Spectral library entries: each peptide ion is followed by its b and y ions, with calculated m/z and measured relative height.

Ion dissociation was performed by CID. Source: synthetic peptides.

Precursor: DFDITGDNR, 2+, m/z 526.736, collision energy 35
175.1190 ... 20 "y1"
263.1026 ... 140 "b2"
289.1619 ... 60 "y2"
378.1296 ... 360 "b3"
395.6881 ... 10 "y7(2+)"
404.1888 ... 50 "y3"
461.2103 ... 480 "y4"
469.2223 ... 10 "y8(2+)"
491.2137 ... 519 "b4"
562.2579 ... 999 "y5"
592.2613 ... 300 "b5"
649.2828 ... 30 "b6"
675.3420 ... 200 "y6"
764.3098 ... 40 "b7"
790.3690 ... 490 "y7"

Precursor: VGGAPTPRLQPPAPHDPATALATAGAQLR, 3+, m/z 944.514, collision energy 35
483.2562 ... 10 "b6"
487.2987 ... 20 "y4"
489.2800 ... 10 "b10(2+)"
537.8063 ... 10 "b11(2+)"
544.3202 ... 100 "y5"
586.3328 ... 20 "b12(2+)"
615.3573 ... 280 "y6"
620.8541 ... 20 "y13(2+)"
621.8513 ... 10 "b13(2+)"
670.3777 ... 20 "b14(2+)"
716.4050 ... 190 "y7"
736.4100 ... 20 "b8"
738.9072 ... 170 "b15(2+)"
746.8970 ... 50 "y15(2+)"
787.4421 ... 260 "y8"
795.4233 ... 340 "y16(2+)"
796.4206 ... 919 "b16(2+)"
830.9419 ... 30 "y17(2+)"
844.9470 ... 50 "b17(2+)"
849.4941 ... 130 "b9"
879.4683 ... 40 "y18(2+)"
880.4656 ... 160 "b18(2+)"
900.5261 ... 210 "y9"
927.9947 ... 250 "y19(2+)"
930.9894 ... 60 "b19(2+)"
966.5079 ... 110 "b20(2+)"
971.5632 ... 120 "y10"
977.5527 ... 450 "b10"
1023.0500 ... 170 "b21(2+)"
1048.5660 ... 20 "y21(2+)"
1058.5685 ... 190 "b22(2+)"
1072.6110 ... 120 "y11"
1074.6055 ... 50 "b11"
1109.0924 ... 100 "b23(2+)"
1126.6166 ... 20 "y22(2+)"
1143.6481 ... 60 "y12"
1144.6110 ... 100 "b24(2+)"
1171.6582 ... 30 "b12"
1173.1217 ... 20 "b25(2+)"
1175.1429 ... 30 "y23(2+)"
1208.6403 ... 30 "b26(2+)"
1225.6667 ... 30 "y24(2+)"
1240.7008 ... 999 "y13"
1242.6953 ... 729 "b13"
1272.6696 ... 40 "b27(2+)"
1274.1931 ... 190 "y25(2+)"
1309.7117 ... 20 "y26(2+)"
1329.2115 ... 10 "b28(2+)"
1338.2224 ... 20 "y27(2+)"
1339.7480 ... 10 "b14"
1355.7278 ... 150 "y14"
1476.8070 ... 30 "b15"
1492.7866 ... 20 "y15"
1589.8395 ... 20 "y16"
1591.8340 ... 60 "b16"

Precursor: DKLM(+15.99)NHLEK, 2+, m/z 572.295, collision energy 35
244.1292 ... 151 "b2"
276.1554 ... 151 "y2"
357.2133 ... 151 "b3"
378.1789 ... 30 "b6(2+)"
389.2395 ... 151 "y3"
434.7209 ... 91 "b7(2+)"
450.7340 ... 121 "y7(2+)"
499.2422 ... 454 "b8(2+)"
504.2487 ... 121 "b4"
514.7815 ... 999 "y8(2+)"
526.2984 ... 182 "y4"
618.2916 ... 61 "b5"
640.3413 ... 212 "y5"
755.3505 ... 182 "b6"
787.3767 ... 424 "y6"
868.4346 ... 333 "b7"
900.4608 ... 787 "y7"
997.4772 ... 454 "b8"

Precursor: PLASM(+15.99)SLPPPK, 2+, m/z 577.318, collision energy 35
211.1441 ... 150 "b2"
244.1656 ... 70 "y2"
282.1812 ... 100 "b3"
341.2183 ... 270 "y3"
369.2133 ... 30 "b4"
393.2149 ... 30 "y7(2+)"
436.7310 ... 20 "y8(2+)"
438.2711 ... 999 "y4"
472.2495 ... 20 "y9(2+)"
516.2487 ... 40 "b5"
528.7916 ... 60 "y10(2+)"
551.3552 ... 70 "y5"
603.2807 ... 30 "b6"
638.3872 ... 100 "y6"
716.3647 ... 350 "b7"
785.4226 ... 90 "y7"
813.4175 ... 170 "b8"
872.4546 ... 280 "y8"
910.4703 ... 50 "b9"
943.4918 ... 749 "y9"
1056.5758 ... 60 "y10"

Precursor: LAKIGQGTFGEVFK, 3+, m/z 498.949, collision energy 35
157.1153 ... 10 "b3(2+)"
185.1284 ... 20 "b2"
197.1284 ... 20 "y3(2+)"
213.6574 ... 10 "b4(2+)"
242.1681 ... 20 "b5(2+)"
261.6497 ... 10 "y4(2+)"
294.1812 ... 30 "y2"
306.1974 ... 30 "b6(2+)"
313.2234 ... 20 "b3"
334.7081 ... 40 "b7(2+)"
363.6947 ... 90 "y6(2+)"
385.2320 ... 120 "b8(2+)"
393.2496 ... 30 "y3"
414.2185 ... 50 "y7(2+)"
426.3075 ... 90 "b4"
442.7292 ... 60 "y8(2+)"
458.7662 ... 50 "b9(2+)"
483.3289 ... 80 "b5"
487.2769 ... 999 "b10(2+)"
522.2922 ... 20 "y4"
535.2693 ... 30 "y10(2+)"
551.7982 ... 30 "b11(2+)"
579.3137 ... 200 "y5"
591.8113 ... 20 "y11(2+)"
601.3324 ... 30 "b12(2+)"
611.3875 ... 60 "b6"
668.4090 ... 30 "b7"
674.8666 ... 170 "b13(2+)"
691.3774 ... 20 "y13(2+)"
726.3821 ... 140 "y6"
769.4567 ... 40 "b8"
827.4298 ... 10 "y7"
884.4512 ... 20 "y8"

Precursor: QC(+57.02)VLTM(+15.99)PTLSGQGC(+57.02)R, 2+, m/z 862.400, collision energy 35
289.0965 ... 20 "b2"
388.1649 ... 30 "b3"
392.1711 ... 30 "y3"
501.2490 ... 30 "b4"
520.2296 ... 10 "y4"
577.2511 ... 90 "y5"
602.2966 ... 30 "b5"
612.2790 ... 20 "y11(2+)"
664.2831 ... 220 "y6"
668.8210 ... 30 "y12(2+)"
718.3552 ... 30 "y13(2+)"
749.3320 ... 130 "b6"
777.3672 ... 70 "y7"
798.3705 ... 70 "y14(2+)"
846.3848 ... 10 "b7"
878.4149 ... 20 "y8"
947.4325 ... 10 "b8"
975.4677 ... 999 "y9"
1060.5166 ... 40 "b9"
1122.5031 ... 200 "y10"
1147.5486 ... 20 "b10"
1223.5507 ... 170 "y11"
1332.6287 ... 20 "b12"
1336.6348 ... 110 "y12"
1435.7032 ... 40 "y13"

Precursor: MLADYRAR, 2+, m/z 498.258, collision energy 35
175.1190 ... 80 "y1"
245.1318 ... 90 "b2"
246.1561 ... 70 "y2"
283.1639 ... 999 "y4(2+)"
316.1689 ... 50 "b3"
340.6774 ... 60 "y5(2+)"
376.1959 ... 120 "y6(2+)"
402.2572 ... 10 "y3"
431.1959 ... 110 "b4"
432.7379 ... 100 "y7(2+)"
565.3205 ... 200 "y4"
680.3475 ... 50 "y5"
750.3604 ... 50 "b6"
751.3846 ... 110 "y6"
821.3975 ... 80 "b7"

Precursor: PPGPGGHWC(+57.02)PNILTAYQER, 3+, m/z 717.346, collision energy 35
300.6481 ... 10 "b7(2+)"
304.1616 ... 20 "y2"
393.6877 ... 50 "b8(2+)"
432.2201 ... 60 "y3"
440.7298 ... 20 "y7(2+)"
463.2299 ... 10 "b6"
473.7031 ... 380 "b9(2+)"
522.2294 ... 30 "b10(2+)"
579.2509 ... 340 "b11(2+)"
595.2834 ... 230 "y4"
600.2889 ... 210 "b7"
602.8196 ... 410 "y10(2+)"
635.7929 ... 999 "b12(2+)"
666.3206 ... 250 "y5"
682.8350 ... 150 "y11(2+)"
692.3350 ... 470 "b13(2+)"
742.8588 ... 70 "b14(2+)"
767.3682 ... 759 "y6"
775.8746 ... 40 "y12(2+)"
778.3774 ... 60 "b15(2+)"
786.3682 ... 120 "b8"
859.9090 ... 20 "b16(2+)"
872.9149 ... 20 "y14(2+)"
880.4523 ... 639 "y7"
923.9383 ... 50 "b17(2+)"
946.3988 ... 440 "b9"
949.9520 ... 10 "y16(2+)"
978.4627 ... 40 "y17(2+)"
988.4596 ... 50 "b18(2+)"
993.5364 ... 140 "y8"
1026.9890 ... 80 "y18(2+)"
1107.5793 ... 40 "y9"
1157.4945 ... 20 "b11"
1204.6321 ... 300 "y10"
1364.6627 ... 20 "y11"

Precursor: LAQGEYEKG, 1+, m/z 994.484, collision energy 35
313.1870 ... 50 "b3"
333.1768 ... 70 "y3"
370.2085 ... 20 "b4"
496.2402 ... 559 "y4"
499.2511 ... 220 "b5"
625.2828 ... 110 "y5"
662.3144 ... 310 "b6"
682.3043 ... 689 "y6"
791.3570 ... 999 "b7"
810.3629 ... 380 "y7"
881.4000 ... 130 "y8"
919.4520 ... 809 "b8"

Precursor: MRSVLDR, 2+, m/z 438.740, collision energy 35
175.1190 ... 519 "y1"
288.1489 ... 90 "b2"
290.1459 ... 20 "y2"
351.6838 ... 10 "b6(2+)"
373.2194 ... 30 "y6(2+)"
375.1809 ... 20 "b3"
403.2299 ... 60 "y3"
474.2493 ... 50 "b4"
502.2984 ... 40 "y4"
587.3334 ... 130 "b5"
589.3304 ... 340 "y5"
702.3604 ... 999 "b6"